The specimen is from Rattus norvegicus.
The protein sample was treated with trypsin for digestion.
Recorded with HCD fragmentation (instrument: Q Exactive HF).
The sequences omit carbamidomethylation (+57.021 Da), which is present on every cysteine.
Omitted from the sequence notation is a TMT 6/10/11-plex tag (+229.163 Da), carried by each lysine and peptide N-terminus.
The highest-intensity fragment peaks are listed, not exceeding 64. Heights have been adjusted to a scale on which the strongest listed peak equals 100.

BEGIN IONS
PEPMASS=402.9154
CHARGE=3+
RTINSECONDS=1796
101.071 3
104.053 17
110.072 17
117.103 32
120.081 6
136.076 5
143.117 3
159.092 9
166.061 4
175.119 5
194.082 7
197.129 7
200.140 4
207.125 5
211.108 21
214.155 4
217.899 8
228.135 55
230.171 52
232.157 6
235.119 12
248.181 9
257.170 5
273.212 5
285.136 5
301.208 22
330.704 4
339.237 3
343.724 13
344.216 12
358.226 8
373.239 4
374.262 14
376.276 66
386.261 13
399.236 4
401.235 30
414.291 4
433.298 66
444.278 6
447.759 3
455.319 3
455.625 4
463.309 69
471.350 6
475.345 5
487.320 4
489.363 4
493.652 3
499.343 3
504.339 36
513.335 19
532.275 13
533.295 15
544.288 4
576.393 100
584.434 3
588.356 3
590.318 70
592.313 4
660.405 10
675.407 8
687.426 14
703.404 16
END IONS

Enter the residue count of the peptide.
8 residues long.

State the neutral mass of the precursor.
1205.724 Da, where the mass equals 3 times (m/z − 1.00728).

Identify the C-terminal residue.
Residue: lysine (K).

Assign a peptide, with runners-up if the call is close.
ATMGLAGK
Conf.: 0.99
Also possible: nothing close

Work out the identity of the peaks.
  590.318 b4
  376.276 y1
  433.298 y2
  230.171 intact tag
  504.339 y3
  301.208 b1
  104.053 Imm-M
  703.404 b5
  533.295 b3
  374.262 a2
  675.407 a5
  273.212 a1